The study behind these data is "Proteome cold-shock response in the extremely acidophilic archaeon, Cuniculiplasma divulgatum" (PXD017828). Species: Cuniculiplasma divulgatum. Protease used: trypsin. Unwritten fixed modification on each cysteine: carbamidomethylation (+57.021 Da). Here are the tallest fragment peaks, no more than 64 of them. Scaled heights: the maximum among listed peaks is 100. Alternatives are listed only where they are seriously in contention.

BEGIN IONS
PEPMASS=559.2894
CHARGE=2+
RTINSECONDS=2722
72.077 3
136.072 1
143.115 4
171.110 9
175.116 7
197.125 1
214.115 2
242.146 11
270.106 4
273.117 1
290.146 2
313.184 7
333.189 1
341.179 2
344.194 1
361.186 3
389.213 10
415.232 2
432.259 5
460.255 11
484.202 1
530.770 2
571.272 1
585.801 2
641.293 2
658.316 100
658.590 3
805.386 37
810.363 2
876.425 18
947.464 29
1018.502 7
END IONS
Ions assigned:
m/z 658.316: y6
m/z 805.386: y7
m/z 947.464: y9
m/z 876.425: y8
m/z 460.255: b5
m/z 242.146: b3
m/z 389.213: y3
m/z 171.110: b2
m/z 313.184: b4
m/z 175.116: y1
m/z 1018.502: y10
m/z 432.259: a5
m/z 361.186: internal-AAAF
m/z 290.146: y2
m/z 641.293: y6-NH3
m/z 484.202: internal-PGDVD
m/z 273.117: y2-NH3
Best candidate: VAAAFPGDVDR
Probability: 0.90
Mods: none | Bond coverage: 8 of 10 | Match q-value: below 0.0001 | Organism: Oryctolagus cuniculus | Residues whose order the peaks leave open: P6-D8